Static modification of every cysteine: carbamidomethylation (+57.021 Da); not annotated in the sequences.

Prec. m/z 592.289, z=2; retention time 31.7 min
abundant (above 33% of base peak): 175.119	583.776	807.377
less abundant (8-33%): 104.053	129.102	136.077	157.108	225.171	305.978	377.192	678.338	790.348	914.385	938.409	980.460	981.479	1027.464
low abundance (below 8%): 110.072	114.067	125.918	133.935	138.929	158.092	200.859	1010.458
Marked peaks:
104.053,Imm-M
136.077,Imm-Y
157.108,y1-H2O+
158.092,y1-NH3+
175.119,y1+
377.192,y3+
583.776,precursor-NH3++
678.338,b5+
790.348,b6-NH3+
807.377,b6+
914.385,y7+
938.409,b7+
1010.458,y8-NH3+
1027.464,y8+
Rank 1: RIYNMEMAR
Estimated confidence: very strong
Not ruled out: none found
PTMs: none; Molecular formula: C49H82N16O14S2; Calculated monoisotopic mass: 1182.5638 Da; Explained intensity: 78%; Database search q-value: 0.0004; Precursor neutral mass: 1182.563 Da; Stretches of unproven order: Y3-M5

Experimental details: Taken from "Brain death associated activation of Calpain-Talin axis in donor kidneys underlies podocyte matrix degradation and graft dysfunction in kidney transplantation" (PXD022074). Derived from Homo sapiens. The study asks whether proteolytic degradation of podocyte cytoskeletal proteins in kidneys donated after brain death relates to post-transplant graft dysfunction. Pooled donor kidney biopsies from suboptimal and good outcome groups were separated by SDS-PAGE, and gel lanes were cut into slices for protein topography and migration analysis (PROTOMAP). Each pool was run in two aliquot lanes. Sample details: run type: fraction series; material: kidney cortex biopsy, pooled; fraction: gel slice 23. The peptides come from proteins digested with trypsin. Acquisition instrument: Q Exactive HF.